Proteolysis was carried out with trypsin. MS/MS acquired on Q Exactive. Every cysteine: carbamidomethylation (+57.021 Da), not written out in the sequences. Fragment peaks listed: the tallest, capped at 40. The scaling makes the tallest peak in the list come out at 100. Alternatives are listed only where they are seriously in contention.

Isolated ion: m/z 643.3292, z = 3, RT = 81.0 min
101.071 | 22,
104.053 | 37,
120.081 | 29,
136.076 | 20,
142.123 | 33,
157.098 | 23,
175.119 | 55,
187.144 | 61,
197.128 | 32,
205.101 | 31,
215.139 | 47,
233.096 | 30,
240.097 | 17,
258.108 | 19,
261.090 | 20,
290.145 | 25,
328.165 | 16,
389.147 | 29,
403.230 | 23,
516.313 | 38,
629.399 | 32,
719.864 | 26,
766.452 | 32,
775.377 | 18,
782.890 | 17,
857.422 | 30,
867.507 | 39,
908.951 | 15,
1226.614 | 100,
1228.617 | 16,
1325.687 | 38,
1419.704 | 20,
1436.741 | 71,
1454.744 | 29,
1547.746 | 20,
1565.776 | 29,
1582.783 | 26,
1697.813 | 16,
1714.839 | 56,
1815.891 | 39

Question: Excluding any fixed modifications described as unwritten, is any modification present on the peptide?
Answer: No, none.

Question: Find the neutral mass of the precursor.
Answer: The calculation (m/z − 1.00728) × 3 returns 1926.966 Da.

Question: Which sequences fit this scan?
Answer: ITMEQVNNMTHLLIDR (99%)

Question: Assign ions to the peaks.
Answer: immonium Q = 101.071, immonium M = 104.053, y1 = 175.119, a2 = 187.144, b2-H2O = 197.128, int TM-CO = 205.101, b2 = 215.139, int TM = 233.096, int EQ-H2O = 240.097, int EQ = 258.108, int ME = 261.090, y2 = 290.145, b3-H2O = 328.165, int MEQ = 389.147, y3 = 403.230, y4 = 516.313, y5 = 629.399, y6 = 766.452, y13-H2O++ = 782.890, y14++ = 857.422, y7 = 867.507, y10 = 1226.614, y11 = 1325.687, y12-NH3 = 1436.741, y13-NH3 = 1565.776, y13 = 1582.783

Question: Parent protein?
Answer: LP24076p (nis, Q9VQ22), residues 254 to 269.

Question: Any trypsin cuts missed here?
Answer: None.

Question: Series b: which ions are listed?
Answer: b2.

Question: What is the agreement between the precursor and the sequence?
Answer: By calculation the m/z is 643.3291, which means an error of +0.1 ppm.